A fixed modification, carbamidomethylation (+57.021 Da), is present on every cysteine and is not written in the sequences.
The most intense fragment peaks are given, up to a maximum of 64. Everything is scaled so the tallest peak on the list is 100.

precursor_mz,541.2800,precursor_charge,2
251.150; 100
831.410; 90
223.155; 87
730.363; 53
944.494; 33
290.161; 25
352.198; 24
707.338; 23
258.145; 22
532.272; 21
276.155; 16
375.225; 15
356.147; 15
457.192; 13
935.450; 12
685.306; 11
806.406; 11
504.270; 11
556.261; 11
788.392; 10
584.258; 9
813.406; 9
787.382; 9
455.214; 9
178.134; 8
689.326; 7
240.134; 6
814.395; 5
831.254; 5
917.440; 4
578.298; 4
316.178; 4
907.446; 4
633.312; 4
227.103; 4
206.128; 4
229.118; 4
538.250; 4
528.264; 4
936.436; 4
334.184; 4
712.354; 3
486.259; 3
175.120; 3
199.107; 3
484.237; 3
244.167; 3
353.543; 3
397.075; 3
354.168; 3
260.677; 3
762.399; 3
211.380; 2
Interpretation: HLTPEEVEK
Estimated probability: 0.99
PTMs: none
Formula: C47H76N12O17
Theoretical neutral mass: 1080.5451 Da
Precursor error: +0.3 ppm
Share of listed intensity explained: 83%
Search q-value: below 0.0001
Protein match: Glutamate--tRNA ligase (gltX, O67271)
Position in protein: 127-135
Organism: Aquifex aeolicus
Measured neutral mass: 1080.545 Da
Residues the ladder does not order: none
Fragment assignments:
251.150; 100 = b2
831.410; 90 = y7
223.155; 87 = a2
730.363; 53 = y6
944.494; 33 = y8
290.161; 25 = ?
352.198; 24 = b3
707.338; 23 = b6
258.145; 22 = y2-H2O
532.272; 21 = precursor-H2O++
276.155; 16 = y2
375.225; 15 = y3
356.147; 15 = internal-PEE
457.192; 13 = internal-TPEE
935.450; 12 = b8
685.306; 11 = ?
806.406; 11 = b7
504.270; 11 = y4
556.261; 11 = ?
788.392; 10 = b7-H2O
584.258; 9 = internal-PEEVE
813.406; 9 = y7-H2O
787.382; 9 = ?
455.214; 9 = internal-PEEV
178.134; 8 = ?
689.326; 7 = b6-H2O
240.134; 6 = ?
814.395; 5 = ?
831.254; 5 = ?
917.440; 4 = b8-H2O
578.298; 4 = b5
316.178; 4 = ?
907.446; 4 = ?
633.312; 4 = y5
227.103; 4 = internal-PE
206.128; 4 = ?
229.118; 4 = internal-EV
538.250; 4 = ?
528.264; 4 = ?
936.436; 4 = ?
334.184; 4 = b3-H2O
712.354; 3 = y6-H2O
486.259; 3 = y4-H2O
175.120; 3 = ?
199.107; 3 = internal-TP
484.237; 3 = ?
244.167; 3 = ?
353.543; 3 = ?
397.075; 3 = ?
354.168; 3 = b6++
260.677; 3 = ?
762.399; 3 = ?
211.380; 2 = ?

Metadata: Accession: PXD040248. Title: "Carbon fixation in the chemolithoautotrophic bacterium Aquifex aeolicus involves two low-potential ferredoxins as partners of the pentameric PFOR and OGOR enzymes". The sample is from Aquifex aeolicus. Cells lysed, total soluble and membrane proteins solubilised in 5% SDS, trypsin digested on S-Trap micro columns; nano-LC C18 (EASY-spray) on Q Exactive Plus, top-10 data-dependent acquisition, Proteome Discoverer/Sequest search. Peptides were produced with trypsin as the protease. Ions fragmented via HCD.